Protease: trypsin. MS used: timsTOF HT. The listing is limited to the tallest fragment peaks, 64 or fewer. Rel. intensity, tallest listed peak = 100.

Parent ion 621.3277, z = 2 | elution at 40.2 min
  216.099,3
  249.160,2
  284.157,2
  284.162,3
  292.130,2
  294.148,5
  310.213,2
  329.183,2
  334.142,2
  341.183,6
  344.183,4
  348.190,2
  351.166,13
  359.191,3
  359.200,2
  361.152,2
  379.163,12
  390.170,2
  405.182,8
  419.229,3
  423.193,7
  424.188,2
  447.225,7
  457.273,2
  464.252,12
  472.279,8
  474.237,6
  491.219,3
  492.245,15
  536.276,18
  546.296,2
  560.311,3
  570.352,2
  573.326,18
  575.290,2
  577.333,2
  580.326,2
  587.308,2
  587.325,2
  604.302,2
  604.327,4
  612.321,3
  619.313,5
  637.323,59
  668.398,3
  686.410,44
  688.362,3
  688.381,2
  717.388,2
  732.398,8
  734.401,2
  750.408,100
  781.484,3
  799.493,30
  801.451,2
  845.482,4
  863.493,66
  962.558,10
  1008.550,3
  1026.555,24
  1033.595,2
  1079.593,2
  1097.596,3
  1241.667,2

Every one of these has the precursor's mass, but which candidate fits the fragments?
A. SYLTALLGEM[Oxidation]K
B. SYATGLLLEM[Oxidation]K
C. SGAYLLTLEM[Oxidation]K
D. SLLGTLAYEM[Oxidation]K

Answer: C
The b and y ions that match come to 3 for A, 3 for B, 11 for C and 3 for D.

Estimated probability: 99%
Fragment annotation: 750.408 y6, 863.493 y7, 637.323 y5, 686.410 y6-64, 799.493 y7-64, 1026.555 y8, 573.326 y5-64, 536.276 y4, 492.245 b5, 351.166 a4, 379.163 b4, 464.252 a5, 962.558 y8-64, 405.182 y3-18, 472.279 y4-64, 732.398 y6-18, 423.193 y3, 474.237 b5-18, 294.148 y2, 619.313 y5-18, 344.183 int TLE, 845.482 y7-18, 1008.550 y8-18, 359.191 y3-64, 1097.596 y9, 688.362 b7-18, 612.321 precursor-18(2+), 216.099 b3, 491.219 int TLEM[Oxidation], 348.190 int AYL, 587.325 b6-18, 361.152 b4-18, 292.130 int GAY, 390.170 int LEM[Oxidation], 1033.595 y9-64, 1079.593 y9-18, 801.451 b8-18